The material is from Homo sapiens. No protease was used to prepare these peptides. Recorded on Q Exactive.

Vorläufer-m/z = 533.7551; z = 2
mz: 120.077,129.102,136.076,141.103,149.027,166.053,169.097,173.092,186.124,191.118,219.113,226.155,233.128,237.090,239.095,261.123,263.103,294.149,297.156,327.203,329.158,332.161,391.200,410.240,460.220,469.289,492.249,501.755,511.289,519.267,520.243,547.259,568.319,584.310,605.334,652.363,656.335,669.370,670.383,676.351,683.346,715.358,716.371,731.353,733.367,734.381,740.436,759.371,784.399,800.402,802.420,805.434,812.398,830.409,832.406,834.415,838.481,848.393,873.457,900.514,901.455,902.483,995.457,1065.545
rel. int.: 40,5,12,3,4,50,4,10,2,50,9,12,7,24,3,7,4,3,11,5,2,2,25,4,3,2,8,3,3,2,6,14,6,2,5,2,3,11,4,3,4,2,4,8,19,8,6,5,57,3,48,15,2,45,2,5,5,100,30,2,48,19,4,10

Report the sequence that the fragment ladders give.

Precursor neutral mass is 1065.496 Da (m/z 533.7551, charge state 2+).

The y ladder begins at 19.018 (water plus a proton) and is read from the C-terminus:
y1 166.053: +147.035 = M(+15.99)
y2 237.090: +71.037 = A
y? 520.243: +283.153 = residues left unassigned
y? 676.351: +156.108 = R
y? 733.367: +57.016 = G
y? 848.393: +115.026 = D
y? 995.457: +147.064 = F
Beyond the last y ion, up to the whole peptide (MH+): 71.05 = A

Stepping through the b ions from the N-terminus, beginning from a proton (1.007):
b2 219.113: +218.106 = a gap that may be A + F (this step gives no order)
b? 547.259: +328.146 = residues left unassigned
b? 731.353: +184.094 = a gap that may be P + S (this step gives no order)
b? 830.409: +99.056 = V
b? 901.455: +71.046 = A
Subtracting water and the last b ion from MH+: 147.04 = M(+15.99)

These singly charged ions give only part of the sequence: AFDGR[184.094 Da]VAM(ox).

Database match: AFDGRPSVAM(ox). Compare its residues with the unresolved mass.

PS weighs 184.085, for the gap of 184.094.
Peptide mass: 1065.491 Da (calculated).

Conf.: 0.99
Fragment assignments:
m/z 166.053: y1
m/z 237.090: y2
m/z 520.243: y5
m/z 676.351: y6
m/z 733.367: y7
m/z 848.393: y8
m/z 995.457: y9
m/z 219.113: b2
m/z 547.259: b5
m/z 731.353: b7
m/z 830.409: b8
m/z 901.455: b9
m/z 173.092: y2-CH4SO
m/z 669.370: y7-CH4SO
m/z 715.358: y7-H2O
m/z 784.399: y8-CH4SO
m/z 812.398: b8-H2O
m/z 191.118: a2
m/z 519.267: a5
m/z 802.420: a8
m/z 873.457: a9
m/z 501.755: precursor-CH4SO^2
m/z 263.103: int. FD
m/z 329.158: int. DGR
Likely interfering peptide: YPAQITPKM(ox), 2+, precursor 532.78. Ions: b2 261.123, y2 294.149, b3 332.161, y3 391.200, b4 460.220, y4 492.249, y5 605.334